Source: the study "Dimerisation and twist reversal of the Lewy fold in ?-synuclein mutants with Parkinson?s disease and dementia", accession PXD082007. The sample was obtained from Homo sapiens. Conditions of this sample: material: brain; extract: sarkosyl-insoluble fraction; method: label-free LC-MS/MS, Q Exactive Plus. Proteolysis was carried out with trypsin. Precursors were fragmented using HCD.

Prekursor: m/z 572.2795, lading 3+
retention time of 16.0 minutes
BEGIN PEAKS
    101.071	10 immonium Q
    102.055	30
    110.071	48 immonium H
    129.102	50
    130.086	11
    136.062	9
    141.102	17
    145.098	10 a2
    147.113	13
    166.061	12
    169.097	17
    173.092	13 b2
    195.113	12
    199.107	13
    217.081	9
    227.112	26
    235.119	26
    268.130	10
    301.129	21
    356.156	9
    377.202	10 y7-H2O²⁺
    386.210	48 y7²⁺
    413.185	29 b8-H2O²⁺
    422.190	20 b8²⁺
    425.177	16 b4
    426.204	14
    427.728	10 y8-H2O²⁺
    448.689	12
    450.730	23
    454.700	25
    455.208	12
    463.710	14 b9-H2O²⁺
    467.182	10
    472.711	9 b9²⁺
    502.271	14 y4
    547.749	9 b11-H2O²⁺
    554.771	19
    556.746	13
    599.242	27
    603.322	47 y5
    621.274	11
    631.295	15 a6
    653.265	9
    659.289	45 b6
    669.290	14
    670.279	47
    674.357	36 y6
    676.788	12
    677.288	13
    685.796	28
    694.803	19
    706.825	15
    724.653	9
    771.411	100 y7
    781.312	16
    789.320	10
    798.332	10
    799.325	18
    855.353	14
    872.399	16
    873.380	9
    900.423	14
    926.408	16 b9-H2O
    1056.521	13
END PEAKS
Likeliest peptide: ATDHPHPSTPATARQQ (confidence 99%)
Modifications: none; Elemental formula: C71H111N25O25; Monoisotopic mass: 1713.8183 Da; Share of listed intensity explained: 41%; Bond coverage: 8 of 15; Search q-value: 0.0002; Residues the ladder does not order: A1-T2, D3-H4, P5-H6, P7-S8, A13-Q16